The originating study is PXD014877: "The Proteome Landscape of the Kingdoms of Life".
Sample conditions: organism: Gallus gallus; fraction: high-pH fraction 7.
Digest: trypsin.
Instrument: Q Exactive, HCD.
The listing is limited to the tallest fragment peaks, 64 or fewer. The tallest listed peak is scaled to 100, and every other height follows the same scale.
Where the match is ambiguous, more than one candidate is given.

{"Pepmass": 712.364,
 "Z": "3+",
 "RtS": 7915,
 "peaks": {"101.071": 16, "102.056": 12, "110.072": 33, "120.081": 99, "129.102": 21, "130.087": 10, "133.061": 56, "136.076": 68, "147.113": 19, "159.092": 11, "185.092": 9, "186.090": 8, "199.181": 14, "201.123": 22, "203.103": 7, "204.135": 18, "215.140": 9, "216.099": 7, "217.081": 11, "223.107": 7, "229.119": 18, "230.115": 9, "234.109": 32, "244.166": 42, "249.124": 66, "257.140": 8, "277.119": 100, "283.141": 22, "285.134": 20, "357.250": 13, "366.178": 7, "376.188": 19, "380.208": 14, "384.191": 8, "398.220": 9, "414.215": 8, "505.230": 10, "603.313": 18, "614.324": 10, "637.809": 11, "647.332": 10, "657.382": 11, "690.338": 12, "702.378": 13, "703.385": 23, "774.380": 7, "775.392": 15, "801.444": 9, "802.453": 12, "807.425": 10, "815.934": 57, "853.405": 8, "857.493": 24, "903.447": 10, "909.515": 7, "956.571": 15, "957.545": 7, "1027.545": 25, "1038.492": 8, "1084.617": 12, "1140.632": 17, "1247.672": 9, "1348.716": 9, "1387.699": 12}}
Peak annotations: y1 +K (147.113), y2 +P (244.166), y3 +L (357.250), y5 +YH (657.382), y7 +TV (857.493), y9 +QV (1084.617), y10 +Y (1247.672), y11 +T (1348.716), y14++ +PGQ (815.934), b2 +FE (277.119), b3 +V (376.188), b4 +E (505.230), y1-H2O (129.102), y1-NH3 (130.087), y14-NH3++ (807.425), a2 (249.124), int VT (201.123), int EV (229.119), int QT (230.115), int PGQ (283.141), int PGQT (384.191), int YHL (414.215), imm. Q (101.071), imm. E (102.056), imm. H (110.072), imm. F (120.081), imm. Y (136.076)
Proposed sequence: FEVEPGQTYQVTVYHLPK (prob. 99%)
Calculated mass: 2134.0735 Da
Share of listed intensity explained: 60%
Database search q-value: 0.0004
Precursor neutral mass: 2134.070 Da